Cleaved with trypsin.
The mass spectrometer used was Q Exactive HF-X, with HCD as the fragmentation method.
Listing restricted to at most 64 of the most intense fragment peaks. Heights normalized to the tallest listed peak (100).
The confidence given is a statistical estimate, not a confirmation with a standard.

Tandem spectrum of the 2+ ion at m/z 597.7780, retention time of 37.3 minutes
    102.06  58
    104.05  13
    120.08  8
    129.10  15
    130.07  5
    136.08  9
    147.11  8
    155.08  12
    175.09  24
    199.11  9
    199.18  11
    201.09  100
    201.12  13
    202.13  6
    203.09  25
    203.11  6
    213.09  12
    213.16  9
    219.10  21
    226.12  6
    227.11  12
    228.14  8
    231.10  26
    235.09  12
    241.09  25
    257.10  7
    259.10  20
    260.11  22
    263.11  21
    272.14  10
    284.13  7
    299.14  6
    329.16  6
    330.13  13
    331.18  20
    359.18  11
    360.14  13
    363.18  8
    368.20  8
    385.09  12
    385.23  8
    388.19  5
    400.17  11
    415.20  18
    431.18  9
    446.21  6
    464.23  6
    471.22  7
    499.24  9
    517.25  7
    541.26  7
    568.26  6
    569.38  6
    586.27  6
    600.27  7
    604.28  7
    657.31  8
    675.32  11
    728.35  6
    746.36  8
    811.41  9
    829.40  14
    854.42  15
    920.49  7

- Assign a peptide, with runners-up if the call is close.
  * MAGVSASAATEEA (0.99)

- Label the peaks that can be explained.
  102.06 -> imm E, 104.05 -> imm M, 175.09 -> a2, 201.09 -> y2-18, 203.09 -> b2, 219.10 -> y2, 228.14 -> AGV internal, 260.11 -> b3, 330.13 -> y3-18, 331.18 -> a4, 359.18 -> b4, 360.14 -> TEE internal, 431.18 -> y4-18, 446.21 -> b5, 499.24 -> b6-18, 517.25 -> b6, 586.27 -> b7-18, 604.28 -> b7, 657.31 -> b8-18, 675.32 -> b8, 728.35 -> b9-18, 746.36 -> b9, 829.40 -> b10-18

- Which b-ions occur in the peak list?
  b2, b3, b4, b5, b6, b7, b8 and b9.

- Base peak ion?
  The peak at m/z 201.09 is assigned to y2-18, which represents the last 2 residues (EA), charge 1+ after loss of water.